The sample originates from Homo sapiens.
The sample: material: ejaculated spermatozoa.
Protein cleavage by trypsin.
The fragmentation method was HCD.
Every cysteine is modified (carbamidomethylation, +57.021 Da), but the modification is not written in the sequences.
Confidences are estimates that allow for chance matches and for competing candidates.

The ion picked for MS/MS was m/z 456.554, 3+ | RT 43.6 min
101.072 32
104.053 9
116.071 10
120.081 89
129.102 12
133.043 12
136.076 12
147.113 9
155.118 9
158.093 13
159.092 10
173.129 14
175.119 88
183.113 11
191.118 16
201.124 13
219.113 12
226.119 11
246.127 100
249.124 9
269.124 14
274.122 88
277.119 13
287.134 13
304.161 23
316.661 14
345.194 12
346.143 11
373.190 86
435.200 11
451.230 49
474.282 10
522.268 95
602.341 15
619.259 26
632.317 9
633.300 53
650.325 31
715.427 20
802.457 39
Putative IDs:
* CLVMDVQAFER | 99%
Modifications: only the fixed ones
Formula: C58H94N16O18S2
Theoretical neutral mass: 1366.6373 Da
Matched intensity: 81%
Backbone bonds with an ion: 8 of 10
Neutral mass: 1366.640 Da
Order taken from the database: C1-L2, M4-D5
Peaks accounted for: {"imm. Q": 101.072, "imm. M": 104.053, "imm. F": 120.081, "a1": 133.043, "y1-NH3": 158.093, "y1": 175.119, "AF-CO internal": 191.118, "AF internal": 219.113, "y3²⁺": 226.119, "a2": 246.127, "FE-CO internal": 249.124, "b2": 274.122, "FE internal": 277.119, "y2-NH3": 287.134, "y2": 304.161, "y5-H2O²⁺": 316.661, "a3": 345.194, "VMD internal": 346.143, "b3": 373.190, "y3": 451.230, "y4": 522.268, "b5": 619.259, "y5-H2O": 632.317, "y5-NH3": 633.300, "y5": 650.325}